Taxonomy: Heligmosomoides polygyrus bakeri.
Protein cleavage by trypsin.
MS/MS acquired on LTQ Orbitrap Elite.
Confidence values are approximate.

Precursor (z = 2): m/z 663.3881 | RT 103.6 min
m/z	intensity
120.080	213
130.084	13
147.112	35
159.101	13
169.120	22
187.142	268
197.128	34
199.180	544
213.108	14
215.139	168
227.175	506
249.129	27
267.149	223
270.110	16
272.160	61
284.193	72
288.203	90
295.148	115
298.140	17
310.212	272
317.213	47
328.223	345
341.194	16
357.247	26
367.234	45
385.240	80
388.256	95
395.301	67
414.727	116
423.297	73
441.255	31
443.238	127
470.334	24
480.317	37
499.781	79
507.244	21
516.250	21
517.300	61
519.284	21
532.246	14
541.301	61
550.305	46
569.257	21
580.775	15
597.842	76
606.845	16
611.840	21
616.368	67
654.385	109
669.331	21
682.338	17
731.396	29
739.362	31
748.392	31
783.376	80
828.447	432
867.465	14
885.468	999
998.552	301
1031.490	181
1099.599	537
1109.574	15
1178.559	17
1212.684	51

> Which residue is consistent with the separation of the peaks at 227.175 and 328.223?
Spacing 101.048 -> threonine (T), residue mass 101.048.

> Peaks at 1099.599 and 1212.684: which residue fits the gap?
The gap equals 113.085 and corresponds to leucine or isoleucine (L/I), which has a residue mass of 113.084.

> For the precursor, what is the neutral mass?
The m/z less the proton mass (1.00728), all multiplied by 2, is 1324.762 Da.

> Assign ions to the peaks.
y1 (147.112), y4 (388.256), y5 (517.300), y6 (616.368), y7 (731.396), y8 (828.447), y8^2 (414.727), y9 (885.468), y9^2 (443.238), y10 (998.552), y10^2 (499.781), y11 (1099.599), y11^2 (550.305), y12 (1212.684), y12^2 (606.845), b2 (227.175), b3 (328.223), y1-NH3 (130.084), y9-H2O (867.465), y11-H2O^2 (541.301), y12-H2O^2 (597.842), b3-H2O (310.212), b4-H2O (423.297), b5-H2O (480.317), a2 (199.180), prec-H2O^2 (654.385), int. LT-CO (187.142), int. LT-H2O (197.128), int. LT (215.139), int. GPD (270.110), int. TLG (272.160), int. PDVEAG (569.257)

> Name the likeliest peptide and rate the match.
ILTLGPDVEAGLK
Posterior probability: 0.99

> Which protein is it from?
Lipocln_cytosolic_FA-bd_dom domain-containing protein (HPBE_LOCUS12866, A0A183FWN1), residues 25 to 37.

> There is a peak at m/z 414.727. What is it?
It is y8^2 at m/z 414.727: the last 8 residues (PDVEAGLK), charge 2+.